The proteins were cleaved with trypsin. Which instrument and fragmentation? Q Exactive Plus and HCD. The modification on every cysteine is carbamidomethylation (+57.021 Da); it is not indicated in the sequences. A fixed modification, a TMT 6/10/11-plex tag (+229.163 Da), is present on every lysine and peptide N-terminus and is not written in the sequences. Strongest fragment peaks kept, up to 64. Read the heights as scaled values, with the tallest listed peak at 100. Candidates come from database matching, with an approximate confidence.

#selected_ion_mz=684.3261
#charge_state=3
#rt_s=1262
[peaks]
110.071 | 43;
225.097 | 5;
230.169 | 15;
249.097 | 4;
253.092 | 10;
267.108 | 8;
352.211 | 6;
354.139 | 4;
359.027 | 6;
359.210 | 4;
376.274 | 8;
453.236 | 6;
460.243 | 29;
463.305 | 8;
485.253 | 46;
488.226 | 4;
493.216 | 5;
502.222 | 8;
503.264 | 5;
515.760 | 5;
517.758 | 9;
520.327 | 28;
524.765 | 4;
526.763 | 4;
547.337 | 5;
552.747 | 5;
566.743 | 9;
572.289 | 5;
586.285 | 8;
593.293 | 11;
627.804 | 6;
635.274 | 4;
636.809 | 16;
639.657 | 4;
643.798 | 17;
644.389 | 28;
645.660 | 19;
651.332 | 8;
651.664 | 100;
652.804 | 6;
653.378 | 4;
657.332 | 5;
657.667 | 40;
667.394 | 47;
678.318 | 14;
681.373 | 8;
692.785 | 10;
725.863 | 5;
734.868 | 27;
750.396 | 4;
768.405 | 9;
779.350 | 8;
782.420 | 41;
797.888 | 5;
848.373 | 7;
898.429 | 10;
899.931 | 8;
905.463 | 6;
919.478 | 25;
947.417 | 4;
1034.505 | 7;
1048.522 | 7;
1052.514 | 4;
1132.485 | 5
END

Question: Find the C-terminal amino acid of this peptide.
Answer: Lysine, i.e. K.

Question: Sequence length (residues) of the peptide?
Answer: Length: 14 residues.

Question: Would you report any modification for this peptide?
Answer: Yes. Modification(s): phosphorylation on S3.

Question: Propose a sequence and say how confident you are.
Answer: EGS[Phospho]PVSHEHDFGSK (prob. 0.99)

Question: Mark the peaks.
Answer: 376.274 (y1), 463.305 (y2), 520.327 (y3), 667.394 (y4), 782.420 (y5), 919.478 (y6), 460.243 (y6^2), 1048.522 (y7), 524.765 (y7^2), 593.293 (y8^2), 636.809 (y9^2), 734.868 (y11^2), 359.210 (b1), 779.350 (b5), 502.222 (b7^2), 1132.485 (b8), 566.743 (b8^2), 635.274 (b9^2), 692.785 (b10^2), 515.760 (y7-18^2), 627.804 (y9-18^2), 725.863 (y11-18^2), 797.888 (y13-98^2), 485.253 (b3-98), 681.373 (b5-98), 768.405 (b6-98), 848.373 (b6-18), 905.463 (b7-98), 453.236 (b7-98^2), 493.216 (b7-18^2), 1034.505 (b8-98), 517.758 (b8-98^2), 586.285 (b9-98^2), 643.798 (b10-98^2), 651.664 (precursor-98^3), 678.318 (precursor-18^3), 225.097 (internal-SH), 249.097 (internal-HE-18), 253.092 (internal-HD), 267.108 (internal-HE), 354.139 (internal-SHE), 110.071 (H immonium), 230.169 (intact tag)

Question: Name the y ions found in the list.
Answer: y1, y2, y3, y4, y5, y6, y7, y8, y9 and y11.

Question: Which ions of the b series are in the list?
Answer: b1, b5, b7, b8, b9 and b10.